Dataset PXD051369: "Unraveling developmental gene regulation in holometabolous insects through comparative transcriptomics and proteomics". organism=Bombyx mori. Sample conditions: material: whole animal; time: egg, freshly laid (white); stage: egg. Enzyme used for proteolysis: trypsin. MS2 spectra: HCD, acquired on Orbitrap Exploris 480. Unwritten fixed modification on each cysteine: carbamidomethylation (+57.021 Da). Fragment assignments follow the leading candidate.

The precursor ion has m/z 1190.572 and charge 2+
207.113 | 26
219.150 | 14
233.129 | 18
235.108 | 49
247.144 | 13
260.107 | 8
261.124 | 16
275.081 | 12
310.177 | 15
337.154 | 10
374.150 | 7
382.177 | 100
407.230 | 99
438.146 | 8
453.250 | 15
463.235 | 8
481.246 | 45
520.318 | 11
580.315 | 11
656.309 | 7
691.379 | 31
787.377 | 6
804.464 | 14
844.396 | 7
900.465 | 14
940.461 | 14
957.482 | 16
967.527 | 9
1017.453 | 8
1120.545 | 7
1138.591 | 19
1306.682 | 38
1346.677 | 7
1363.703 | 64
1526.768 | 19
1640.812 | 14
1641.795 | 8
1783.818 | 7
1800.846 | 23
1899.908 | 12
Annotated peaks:
mz,ion
310.177,y2
407.230,y3
520.318,y4
691.379,y6
804.464,y7
967.527,y8
1138.591,y10
1306.682,y12
1363.703,y13
1526.768,y14
1640.812,y15
1800.846,y16
1899.908,y17
235.108,b2
382.177,b3
481.246,b4
580.315,b5
1017.453,b8
1346.677,y13-NH3
1783.818,y16-NH3
463.235,b4-H2O
207.113,a2
453.250,a4
219.150,FV-CO internal
233.129,PY-CO internal
247.144,FV internal
260.107,VC internal
261.124,PY internal
275.081,CN internal
374.150,VCN internal
438.146,CNY internal
Assignment: SFFVVCNYGPAGNYLGNIPYK, probability 99%
Theoretical neutral mass: 2379.1358 Da; Share of listed intensity explained: 89%; From protein: SCP-related protein (733073, Q152R4); Position in protein: 173-193; Protein's organism: Bombyx mori; Stretches of unproven order: S1-F2, P10-A11, G12-N13, G16-N17, Y20-K21